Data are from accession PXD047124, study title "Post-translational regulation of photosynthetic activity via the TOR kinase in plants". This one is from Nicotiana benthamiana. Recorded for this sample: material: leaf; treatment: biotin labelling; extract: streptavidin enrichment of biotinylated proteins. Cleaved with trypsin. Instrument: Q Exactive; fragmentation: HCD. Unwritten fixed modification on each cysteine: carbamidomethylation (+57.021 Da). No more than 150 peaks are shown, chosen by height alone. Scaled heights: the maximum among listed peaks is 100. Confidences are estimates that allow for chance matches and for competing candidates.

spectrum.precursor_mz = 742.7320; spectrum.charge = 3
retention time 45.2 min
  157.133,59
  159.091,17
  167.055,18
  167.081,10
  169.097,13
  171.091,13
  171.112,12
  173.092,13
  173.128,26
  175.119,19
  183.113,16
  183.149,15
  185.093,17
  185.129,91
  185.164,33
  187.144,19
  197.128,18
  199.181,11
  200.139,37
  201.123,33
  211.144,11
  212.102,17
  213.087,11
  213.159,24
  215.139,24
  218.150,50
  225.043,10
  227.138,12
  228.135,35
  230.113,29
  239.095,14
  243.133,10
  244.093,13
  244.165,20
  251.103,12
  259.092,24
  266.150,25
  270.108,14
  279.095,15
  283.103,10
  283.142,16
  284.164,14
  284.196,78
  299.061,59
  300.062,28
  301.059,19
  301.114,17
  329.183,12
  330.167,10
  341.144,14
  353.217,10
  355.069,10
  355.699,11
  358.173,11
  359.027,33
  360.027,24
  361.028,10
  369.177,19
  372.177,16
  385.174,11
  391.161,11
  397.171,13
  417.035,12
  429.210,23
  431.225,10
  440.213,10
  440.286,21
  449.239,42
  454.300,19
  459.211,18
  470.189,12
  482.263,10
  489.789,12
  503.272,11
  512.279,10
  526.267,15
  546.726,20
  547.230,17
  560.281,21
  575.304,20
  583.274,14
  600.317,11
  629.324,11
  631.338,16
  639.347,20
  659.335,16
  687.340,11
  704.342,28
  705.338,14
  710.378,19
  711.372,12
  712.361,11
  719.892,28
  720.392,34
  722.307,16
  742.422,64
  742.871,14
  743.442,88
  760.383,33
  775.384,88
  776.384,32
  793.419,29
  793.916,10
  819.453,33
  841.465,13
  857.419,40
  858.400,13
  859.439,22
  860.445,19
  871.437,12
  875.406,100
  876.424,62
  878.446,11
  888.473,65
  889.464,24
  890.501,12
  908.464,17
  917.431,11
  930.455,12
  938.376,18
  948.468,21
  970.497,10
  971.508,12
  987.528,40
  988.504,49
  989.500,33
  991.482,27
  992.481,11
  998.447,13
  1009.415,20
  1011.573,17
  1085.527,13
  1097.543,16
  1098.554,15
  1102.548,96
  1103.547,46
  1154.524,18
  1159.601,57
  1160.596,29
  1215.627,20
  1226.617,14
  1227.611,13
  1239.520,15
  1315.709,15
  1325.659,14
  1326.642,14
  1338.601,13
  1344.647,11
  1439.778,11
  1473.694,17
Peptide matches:
1) ALVVGISLEEINLDENDAIAK, 0.99
Modifications: none
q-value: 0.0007
Order not shown by the fragments: A1-L2, V4-G5, I6-L8, N16-I19, A20-K21
Ions assigned: 875.406 (y8+), 1102.548 (y10+), 185.129 (b2+), 284.196 (b3+), 157.133 (a2+), 218.150 (y2+), 988.504 (y9+), 1103.547 (y10+ 13C), 200.139 (y2-H2O+), 989.500 (y9+ 13C), 201.123 (y2-NH3+), 760.383 (y7+), 429.210 (y8-H2O++), 440.286 (b5+), 1215.627 (y11+), 459.211 (int SLEE), 1473.694 (y13+), 301.114 (int NDA), 1011.573 (b10+), 372.177 (y7-NH3++), 631.338 (y6+), 1326.642 (y12-H2O+), 858.400 (y8-NH3+), 1085.527 (y10-NH3+), 971.508 (y9-H2O+ 13C), 1344.647 (y12+), 970.497 (y9-H2O+), 330.167 (int SLE)